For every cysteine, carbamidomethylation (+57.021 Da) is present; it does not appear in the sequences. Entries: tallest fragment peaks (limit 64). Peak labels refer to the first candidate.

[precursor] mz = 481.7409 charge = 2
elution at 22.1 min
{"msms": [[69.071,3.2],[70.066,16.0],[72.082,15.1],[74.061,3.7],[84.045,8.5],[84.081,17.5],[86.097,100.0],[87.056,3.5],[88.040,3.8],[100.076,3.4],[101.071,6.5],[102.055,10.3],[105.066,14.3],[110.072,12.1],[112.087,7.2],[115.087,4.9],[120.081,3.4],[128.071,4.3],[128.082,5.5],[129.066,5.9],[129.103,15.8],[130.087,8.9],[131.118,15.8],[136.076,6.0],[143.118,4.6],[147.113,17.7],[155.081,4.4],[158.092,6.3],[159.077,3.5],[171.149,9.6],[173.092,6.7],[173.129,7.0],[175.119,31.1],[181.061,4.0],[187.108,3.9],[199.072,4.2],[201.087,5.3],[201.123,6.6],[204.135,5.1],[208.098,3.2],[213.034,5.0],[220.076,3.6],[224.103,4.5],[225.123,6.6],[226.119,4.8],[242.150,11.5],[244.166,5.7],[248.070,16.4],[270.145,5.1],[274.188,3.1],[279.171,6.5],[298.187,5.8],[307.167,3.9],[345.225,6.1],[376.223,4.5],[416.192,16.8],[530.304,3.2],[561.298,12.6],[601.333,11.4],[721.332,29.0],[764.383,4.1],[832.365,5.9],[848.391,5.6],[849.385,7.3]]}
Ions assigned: 175.12: y1 | 274.19: y2 | 345.23: y3 | 561.30: y5 | 721.33: y6 | 849.39: y7 | 242.15: b2 | 158.09: y1-NH3 | 832.37: y7-NH3 | 416.19: y7-H2O²⁺ | 225.12: b2-NH3 | 173.09: internal EA-CO | 201.09: internal EA | 220.08: internal CS-CO | 248.07: internal CS | 72.08: imm V | 84.05: imm E-H2O | 86.10: imm L/I | 101.07: imm Q | 102.06: imm E | 112.09: imm R-NH3
Rank 1: IQCSEAVR
Confidence: 99%
Molecular formula: C38H67N13O14S | Theoretical neutral mass: 961.4651 Da | Intensity explained: 52% | Bonds covered: 6 of 7 | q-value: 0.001 | Measured neutral mass: 961.467 Da

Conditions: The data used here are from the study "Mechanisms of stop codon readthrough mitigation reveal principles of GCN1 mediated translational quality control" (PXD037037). Species listed for the study: Caenorhabditis elegans and Homo sapiens. Enzymatic digestion was performed using trypsin. Setup: Q Exactive HF, HCD.